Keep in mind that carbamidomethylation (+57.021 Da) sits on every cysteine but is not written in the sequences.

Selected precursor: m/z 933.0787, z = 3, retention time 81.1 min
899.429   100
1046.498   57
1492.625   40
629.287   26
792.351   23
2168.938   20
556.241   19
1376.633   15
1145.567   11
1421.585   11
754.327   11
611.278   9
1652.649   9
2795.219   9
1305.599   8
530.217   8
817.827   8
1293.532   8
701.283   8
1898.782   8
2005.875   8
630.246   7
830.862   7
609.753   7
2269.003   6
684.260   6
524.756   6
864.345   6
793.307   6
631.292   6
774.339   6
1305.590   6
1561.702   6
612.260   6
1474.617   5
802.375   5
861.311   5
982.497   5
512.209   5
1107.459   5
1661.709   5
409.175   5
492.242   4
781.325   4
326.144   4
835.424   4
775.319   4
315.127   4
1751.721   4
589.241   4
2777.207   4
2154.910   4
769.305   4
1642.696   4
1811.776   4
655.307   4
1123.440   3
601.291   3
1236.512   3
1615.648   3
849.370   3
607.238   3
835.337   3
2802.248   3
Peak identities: b3 (315.127), y3 (409.175), y4-CH4SO (492.242), b5-H2O (512.209), b5 (530.217), y4 (556.241), a6 (601.291), b6-H2O (611.278), b6-NH3 (612.260), b6 (629.287), y5 (655.307), b7-H2O (774.339), b7-NH3 (775.319), b7 (792.351), y6 (802.375), b8 (849.370), y7 (899.429), y8-CH4SO (982.497), y8 (1046.498), b11 (1107.459), y9 (1145.567), b12 (1236.512), b13 (1293.532), y10 (1305.599), y11 (1376.633), b14 (1421.585), b15-H2O (1474.617), b15 (1492.625), y13 (1561.702), b16 (1652.649), b17 (1751.721), b18 (1898.782), y18 (2005.875), y19 (2168.938)
Peptide call: EGQSQVYGGNSEGQACVFPFVFM[+15.9949]DK, probability 0.99
Matched intensity: 74%; Backbone bonds with an ion: 17 of 24; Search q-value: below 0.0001; Precursor neutral mass: 2796.214 Da

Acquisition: Digestion of the proteins employed trypsin. Measurements were performed with timsTOF Pro as the instrument.